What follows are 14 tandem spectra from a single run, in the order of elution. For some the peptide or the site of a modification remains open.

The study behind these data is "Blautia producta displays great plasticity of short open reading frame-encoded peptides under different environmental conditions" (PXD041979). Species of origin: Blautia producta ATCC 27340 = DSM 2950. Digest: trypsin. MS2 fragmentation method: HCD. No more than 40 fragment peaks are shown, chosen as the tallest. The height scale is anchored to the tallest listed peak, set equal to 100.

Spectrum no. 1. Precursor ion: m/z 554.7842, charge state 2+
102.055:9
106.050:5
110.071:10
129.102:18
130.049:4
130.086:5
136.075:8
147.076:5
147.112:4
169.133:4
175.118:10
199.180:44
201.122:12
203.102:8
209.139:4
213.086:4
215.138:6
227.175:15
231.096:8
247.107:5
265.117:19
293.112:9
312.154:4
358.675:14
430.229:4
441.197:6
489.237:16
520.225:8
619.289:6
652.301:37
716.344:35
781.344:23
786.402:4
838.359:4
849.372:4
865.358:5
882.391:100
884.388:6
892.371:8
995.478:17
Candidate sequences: {"ILTEYNAER": 0.99}
Molecular formula: C48H77N13O17; Calculated monoisotopic mass: 1107.5560 Da; Neutral mass: 1107.554 Da; Residues the ladder does not order: N6-E8
Fragment annotation:
E immonium	102.06
Y immonium	136.08
y(1)+	175.12
a(2)+	199.18
TE-CO internal	203.10
TE-H2O internal	213.09
LT internal	215.14
b(2)+	227.18
TE internal	231.10
EY-CO internal	265.12
EY internal	293.11
y(4)+	489.24
y(5)+	652.30
y(6)+	781.34
y(7)-NH3+	865.36
y(7)+	882.39
y(8)+	995.48

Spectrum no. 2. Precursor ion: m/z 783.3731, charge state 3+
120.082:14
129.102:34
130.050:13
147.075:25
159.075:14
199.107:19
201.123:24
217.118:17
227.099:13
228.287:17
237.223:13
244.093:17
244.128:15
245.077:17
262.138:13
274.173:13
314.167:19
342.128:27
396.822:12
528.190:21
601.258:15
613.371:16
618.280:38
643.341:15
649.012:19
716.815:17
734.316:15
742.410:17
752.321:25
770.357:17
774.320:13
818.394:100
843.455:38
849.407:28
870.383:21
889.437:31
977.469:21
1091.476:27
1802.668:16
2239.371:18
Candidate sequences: {"VGTNKIETPEDADSASINNQDK selected as M+2": 0.90}
Molecular formula: C95H156N28O41; Calculated monoisotopic mass: 2345.0983 Da; Neutral mass: 2347.097 Da (M+2 peak); Residues the ladder does not order: V1-I6, P9-A12, D13-S14, S16-I17, N18-Q20, D21-K22
Fragment annotation:
a(2)+	129.10
GT internal	159.08
TP internal	199.11
SI internal	201.12
PE internal	227.10
QD internal	244.09
y(2)-H2O+	244.13
ED internal	245.08
y(2)+	262.14
PED internal	342.13
PEDAD internal	528.19
y(5)-NH3+	601.26
b(6)+	613.37
y(5)+	618.28
b(7)+	742.41
y(14)++	752.32
y(7)+	818.39
b(8)+	843.46
y(8)+	889.44
y(10)+	1091.48

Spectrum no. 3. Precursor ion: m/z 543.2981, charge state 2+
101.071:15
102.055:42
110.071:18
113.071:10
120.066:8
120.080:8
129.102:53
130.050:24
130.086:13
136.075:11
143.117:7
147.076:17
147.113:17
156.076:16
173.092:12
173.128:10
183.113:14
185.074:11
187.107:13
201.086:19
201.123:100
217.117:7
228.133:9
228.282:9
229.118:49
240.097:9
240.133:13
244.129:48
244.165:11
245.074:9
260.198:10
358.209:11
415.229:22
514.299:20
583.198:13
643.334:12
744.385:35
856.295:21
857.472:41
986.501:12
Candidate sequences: {"VELTEVGPNK": 0.99}
Molecular formula: C47H80N12O17; Calculated monoisotopic mass: 1084.5764 Da; Neutral mass: 1084.582 Da; Residues the ladder does not order: P8-N9
Fragment annotation:
E immonium	102.06
y(1)-H2O+	129.10
y(1)-NH3+	130.09
y(1)+	147.11
a(2)+	201.12
b(2)+	229.12
y(2)-NH3+	244.13
y(3)+	358.21
y(4)+	415.23
y(5)+	514.30
y(6)+	643.33
y(7)+	744.39
y(8)+	857.47
y(9)+	986.50

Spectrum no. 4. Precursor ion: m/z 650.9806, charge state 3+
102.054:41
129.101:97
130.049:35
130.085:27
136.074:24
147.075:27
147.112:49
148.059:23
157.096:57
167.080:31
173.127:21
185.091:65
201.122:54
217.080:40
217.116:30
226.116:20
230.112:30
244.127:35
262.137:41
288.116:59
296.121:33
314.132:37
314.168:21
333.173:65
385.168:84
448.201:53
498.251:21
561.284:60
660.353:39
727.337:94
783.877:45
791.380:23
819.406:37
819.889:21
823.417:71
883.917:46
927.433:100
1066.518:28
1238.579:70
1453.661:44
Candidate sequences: {"PSEAISQGDDKYVIDADK": 0.99}
Molecular formula: C83H131N21O33; Calculated monoisotopic mass: 1949.9218 Da; Neutral mass: 1949.920 Da; Residues the ladder does not order: S6-Q7, G8-K11
Fragment annotation:
E immonium	102.05
y(1)-H2O+	129.10
y(1)-NH3+	130.09
Y immonium	136.07
y(1)+	147.11
a(2)+	157.10
b(2)-H2O+	167.08
IS-CO internal	173.13
b(2)+	185.09
IS internal	201.12
SE internal	217.08
y(2)-H2O+	244.13
y(2)+	262.14
SEA internal	288.12
b(3)-H2O+	296.12
b(3)+	314.13
EAI internal	314.17
y(3)+	333.17
b(4)+	385.17
y(4)+	448.20
b(5)+	498.25
y(5)+	561.28
y(6)+	660.35
y(13)++	727.34
y(14)++	783.88
y(7)+	823.42
y(16)++	883.92
y(17)++	927.43
y(11)+	1238.58
y(13)+	1453.66

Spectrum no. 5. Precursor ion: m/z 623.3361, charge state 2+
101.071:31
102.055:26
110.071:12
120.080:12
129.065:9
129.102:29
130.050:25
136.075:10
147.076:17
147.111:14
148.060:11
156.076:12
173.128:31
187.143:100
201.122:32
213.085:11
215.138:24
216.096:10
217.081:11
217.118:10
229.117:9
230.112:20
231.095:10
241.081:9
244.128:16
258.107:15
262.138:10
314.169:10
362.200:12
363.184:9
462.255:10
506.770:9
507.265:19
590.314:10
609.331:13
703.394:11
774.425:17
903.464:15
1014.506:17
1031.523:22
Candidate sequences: {"TIQEALQVTN[Deamidated]K": 0.98}
Molecular formula: C53H92N14O20; Calculated monoisotopic mass: 1244.6612 Da; Neutral mass: 1244.658 Da; Residues the ladder does not order: T1-I2
Fragment annotation:
Q immonium	101.07
E immonium	102.06
y(1)-H2O+	129.10
y(1)+	147.11
a(2)+	187.14
b(2)+	215.14
y(2)-H2O+	244.13
y(2)+	262.14
EAL internal	314.17
y(3)+	363.18
y(4)+	462.26
y(9)-H2O++	507.27
y(5)+	590.31
y(6)+	703.39
y(7)+	774.43
y(8)+	903.46
y(9)-NH3+	1014.51
y(9)+	1031.52

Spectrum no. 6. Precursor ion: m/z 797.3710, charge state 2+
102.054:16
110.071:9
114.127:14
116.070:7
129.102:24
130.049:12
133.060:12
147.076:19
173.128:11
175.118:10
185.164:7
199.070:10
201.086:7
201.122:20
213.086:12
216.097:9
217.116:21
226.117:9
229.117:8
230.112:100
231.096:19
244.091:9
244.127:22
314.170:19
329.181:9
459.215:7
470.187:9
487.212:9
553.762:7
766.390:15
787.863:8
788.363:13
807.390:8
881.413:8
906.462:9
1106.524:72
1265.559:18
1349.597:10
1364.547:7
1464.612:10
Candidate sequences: {"KDNEPQDFLEMAR selected as M+1": 0.90}
Molecular formula: C67H105N19O24S; Calculated monoisotopic mass: 1591.7301 Da; Neutral mass: 1592.727 Da (M+1 peak); Residues the ladder does not order: K1-D2, N3-E4, P5-Q6, F8-A12
Fragment annotation:
E immonium	102.05
y(1)+	175.12
b(2)-H2O+	226.12
b(2)+	244.13
a(4)+	459.22
b(4)-NH3+	470.19
b(4)+	487.21
y(9)++	553.76
y(6)+	766.39
p-H2O++	787.86
p-NH3++	788.36
y(7)+	881.41
y(9)+	1106.52
y(11)+	1349.60

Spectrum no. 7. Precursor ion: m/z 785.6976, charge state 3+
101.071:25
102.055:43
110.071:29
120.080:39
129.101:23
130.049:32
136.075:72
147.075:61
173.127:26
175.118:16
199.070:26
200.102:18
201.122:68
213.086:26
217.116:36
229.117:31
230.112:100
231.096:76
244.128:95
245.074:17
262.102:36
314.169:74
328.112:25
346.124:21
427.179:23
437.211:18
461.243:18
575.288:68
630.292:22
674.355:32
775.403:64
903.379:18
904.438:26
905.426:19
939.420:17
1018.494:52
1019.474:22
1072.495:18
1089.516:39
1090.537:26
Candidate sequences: {"ESEVMQQAYAQANETVNTANR selected as M+1": 0.99}
Molecular formula: C95H152N30O38S; Calculated monoisotopic mass: 2353.0605 Da; Neutral mass: 2354.071 Da (M+1 peak); Residues the ladder does not order: E1-E3, V4-A8, Y9-Q11, T18-N20
Fragment annotation:
Q immonium	101.07
a(1)+	102.06
Y immonium	136.08
y(1)+	175.12
b(2)-H2O+	199.07
b(3)-H2O+	328.11
b(3)+	346.12
b(4)-H2O+	427.18
y(4)+	461.24
y(5)+	575.29
y(6)+	674.36
y(7)+	775.40
b(8)+	903.38
y(8)+	904.44
y(9)+	1018.49
y(10)-NH3+	1072.50
y(10)+	1089.52

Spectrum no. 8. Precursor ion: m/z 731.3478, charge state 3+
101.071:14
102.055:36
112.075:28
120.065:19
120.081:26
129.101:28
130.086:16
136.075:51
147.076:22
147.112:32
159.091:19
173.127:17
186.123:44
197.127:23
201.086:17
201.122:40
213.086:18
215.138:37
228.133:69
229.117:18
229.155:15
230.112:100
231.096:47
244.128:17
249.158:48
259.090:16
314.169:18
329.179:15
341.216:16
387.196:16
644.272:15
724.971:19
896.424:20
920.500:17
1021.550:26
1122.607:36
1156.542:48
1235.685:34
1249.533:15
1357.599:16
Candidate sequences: {"LYEEWLSNPYFDEETKK selected as M+1": 0.55, "none of these": 0.45}
Neutral mass: 2191.022 Da (M+1 peak)
Fragment annotation:
E immonium	102.06
F immonium	120.08
y(1)-H2O+	129.10
y(1)-NH3+	130.09
Y immonium	136.08
y(1)+	147.11
W immonium	159.09
a(2)+	249.16
y(7)+	896.42
y(9)+	1156.54

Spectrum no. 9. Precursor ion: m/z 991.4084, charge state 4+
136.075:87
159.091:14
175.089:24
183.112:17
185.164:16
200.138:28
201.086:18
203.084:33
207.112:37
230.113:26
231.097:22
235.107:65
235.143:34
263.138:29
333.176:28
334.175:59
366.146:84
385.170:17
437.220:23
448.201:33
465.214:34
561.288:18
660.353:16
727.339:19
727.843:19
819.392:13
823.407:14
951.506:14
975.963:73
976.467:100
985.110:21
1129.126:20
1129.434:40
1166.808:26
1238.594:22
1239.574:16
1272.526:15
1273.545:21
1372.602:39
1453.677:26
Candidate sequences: {"MAYVITDECVSCGTCEGECP[+15.9949]SEAISQGDDKYVIDADK selected as M+2": 0.70, "M[+15.9949]AYVITDECVSCGTCEGECPSEAISQGDDKYVIDADK selected as M+2": 0.20}
Neutral mass: 3961.604 Da (M+2 peak)
Fragment annotation for the leading candidate:
Y immonium	136.08
a(2)+	175.09
b(2)+	203.08
y(3)+	333.18
AYV internal	334.18
b(3)+	366.15
a(4)+	437.22
y(4)+	448.20
b(4)+	465.21
y(5)+	561.29
y(6)+	660.35
y(13)++	727.34
y(13)++ iso1	727.84
y(15)++	819.39
y(7)+	823.41
y(8)+	951.51
y(11)+	1238.59
y(13)+	1453.68

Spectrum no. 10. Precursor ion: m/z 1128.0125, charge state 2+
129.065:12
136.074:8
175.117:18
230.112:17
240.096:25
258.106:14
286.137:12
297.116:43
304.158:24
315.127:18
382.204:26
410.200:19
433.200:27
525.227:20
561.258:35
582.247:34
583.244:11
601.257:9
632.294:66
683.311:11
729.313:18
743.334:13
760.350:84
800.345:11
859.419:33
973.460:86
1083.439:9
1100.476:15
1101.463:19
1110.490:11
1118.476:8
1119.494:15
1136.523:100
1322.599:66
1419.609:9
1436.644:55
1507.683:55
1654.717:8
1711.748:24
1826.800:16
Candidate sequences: {"EQGLDGFANWYNVQAQEER selected as M+1": 0.99}
Molecular formula: C98H140N28O34; Calculated monoisotopic mass: 2253.0087 Da; Neutral mass: 2254.010 Da (M+1 peak); Residues the ladder does not order: E1-Q2, D5-F7
Fragment annotation:
Y immonium	136.07
y(1)+	175.12
a(2)+	230.11
b(2)-H2O+	240.10
b(2)+	258.11
GLD internal	286.14
b(3)-H2O+	297.12
y(2)+	304.16
b(3)+	315.13
b(4)-H2O+	410.20
y(3)+	433.20
b(5)-H2O+	525.23
y(4)+	561.26
b(6)-H2O+	582.25
y(5)+	632.29
b(7)-H2O+	729.31
y(6)+	760.35
b(8)-H2O+	800.35
y(7)+	859.42
y(8)+	973.46
b(10)-H2O+	1100.48
b(10)-NH3+	1101.46
b(10)+	1118.48
y(9)-NH3+	1119.49
y(9)+	1136.52
y(10)+	1322.60
y(11)-NH3+	1419.61
y(11)+	1436.64
y(12)+	1507.68
y(15)+	1826.80

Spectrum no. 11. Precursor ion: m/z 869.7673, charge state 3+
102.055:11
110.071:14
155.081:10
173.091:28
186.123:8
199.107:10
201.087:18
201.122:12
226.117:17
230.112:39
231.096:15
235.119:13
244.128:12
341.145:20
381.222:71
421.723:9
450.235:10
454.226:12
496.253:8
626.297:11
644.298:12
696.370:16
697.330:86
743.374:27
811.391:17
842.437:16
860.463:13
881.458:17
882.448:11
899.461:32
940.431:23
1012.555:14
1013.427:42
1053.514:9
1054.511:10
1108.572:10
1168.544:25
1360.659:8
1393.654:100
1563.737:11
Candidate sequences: {"AEPTMGGSIVVGIPQDIEDSLDPHK selected as M+2": 0.90}
Molecular formula: C112H181N29O40S; Calculated monoisotopic mass: 2604.2741 Da; Neutral mass: 2606.280 Da (M+2 peak); Residues the ladder does not order: A1-E2, P3-I9, G12-I13, P14-Q15, S20-L21, P23-K25
Fragment annotation:
E immonium	102.06
H immonium	110.07
a(2)+	173.09
PT internal	199.11
b(2)+	201.09
SI internal	201.12
PQ internal	226.12
PH internal	235.12
PQD internal	341.15
y(3)+	381.22
IPQD internal	454.23
y(4)+	496.25
y(6)+	696.37
y(12)++	697.33
y(7)+	811.39
y(16)++	881.46
y(8)+	940.43
y(9)+	1053.51
y(9)+ iso1	1054.51
y(10)+	1168.54
y(12)+	1393.65
y(14)+	1563.74

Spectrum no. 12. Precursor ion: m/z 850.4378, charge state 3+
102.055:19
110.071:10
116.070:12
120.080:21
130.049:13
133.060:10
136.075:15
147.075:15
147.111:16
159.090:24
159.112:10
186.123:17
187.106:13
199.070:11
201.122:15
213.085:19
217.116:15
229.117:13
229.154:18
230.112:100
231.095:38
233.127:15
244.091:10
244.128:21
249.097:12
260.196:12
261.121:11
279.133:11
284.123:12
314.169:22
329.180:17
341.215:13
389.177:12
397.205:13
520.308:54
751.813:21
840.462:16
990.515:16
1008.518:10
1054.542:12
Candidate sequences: {"IVQVM[Oxidation]GPVVDVEFEDQNLPYIK selected as M+1": 0.90}
Molecular formula: C116H182N26O36S; Calculated monoisotopic mass: 2547.2931 Da; Neutral mass: 2548.292 Da (M+1 peak); Residues the ladder does not order: I1-Q3, V4-V8, V9-D10, V11-E14, D15-L18, P19-Y20
Fragment annotation:
E immonium	102.06
F immonium	120.08
Y immonium	136.08
y(1)+	147.11
y(2)+	260.20
VVD internal	314.17
b(3)+	341.22
y(4)+	520.31
b(8)+	840.46
y(8)+	990.52
b(10)+	1054.54

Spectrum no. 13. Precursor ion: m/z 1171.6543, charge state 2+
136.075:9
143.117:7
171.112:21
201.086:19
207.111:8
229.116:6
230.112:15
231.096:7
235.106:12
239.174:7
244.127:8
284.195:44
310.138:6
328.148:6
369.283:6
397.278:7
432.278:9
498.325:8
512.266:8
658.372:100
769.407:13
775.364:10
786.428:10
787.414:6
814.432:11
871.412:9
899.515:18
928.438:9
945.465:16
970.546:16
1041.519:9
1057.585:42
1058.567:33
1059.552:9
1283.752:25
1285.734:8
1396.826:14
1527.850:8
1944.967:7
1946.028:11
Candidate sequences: {"AVLITNSDMLILSALQPETIAK selected as M+1": 0.99}
Molecular formula: C104H181N25O33S; Calculated monoisotopic mass: 2340.2974 Da; Neutral mass: 2341.294 Da (M+1 peak); Residues the ladder does not order: A1-V2, N6-D8, P17-E18, T19-K22
Fragment annotation:
a(2)+	143.12
b(2)+	171.11
ET internal	231.10
b(3)+	284.20
PET-H2O internal	310.14
PET internal	328.15
a(4)+	369.28
b(4)+	397.28
y(4)+	432.28
b(5)+	498.33
PETIA internal	512.27
y(6)+	658.37
y(7)-NH3+	769.41
y(7)+	786.43
b(8)+	814.43
y(8)+	899.52
b(9)-NH3+	928.44
b(9)+	945.47
y(9)+	970.55
b(10)-NH3+	1041.52
y(10)+	1057.59
y(12)+	1283.75
y(13)+	1396.83

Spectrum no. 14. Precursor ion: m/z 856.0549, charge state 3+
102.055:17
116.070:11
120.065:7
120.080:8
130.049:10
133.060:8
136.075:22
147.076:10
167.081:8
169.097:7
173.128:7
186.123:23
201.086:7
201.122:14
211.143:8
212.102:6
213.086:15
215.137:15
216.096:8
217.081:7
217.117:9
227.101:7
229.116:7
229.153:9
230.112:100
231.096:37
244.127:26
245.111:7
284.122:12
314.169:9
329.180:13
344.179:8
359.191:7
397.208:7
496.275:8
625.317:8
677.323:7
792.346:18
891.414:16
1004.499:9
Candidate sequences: {"EMEPEPWLAEGYELVDENTWK selected as M+1": 0.60, "none of these": 0.40}
Neutral mass: 2565.143 Da (M+1 peak)
Fragment annotation:
a(1)+	102.06
Y immonium	136.08
y(5)+	677.32
y(6)+	792.35
y(7)+	891.41
y(8)+	1004.50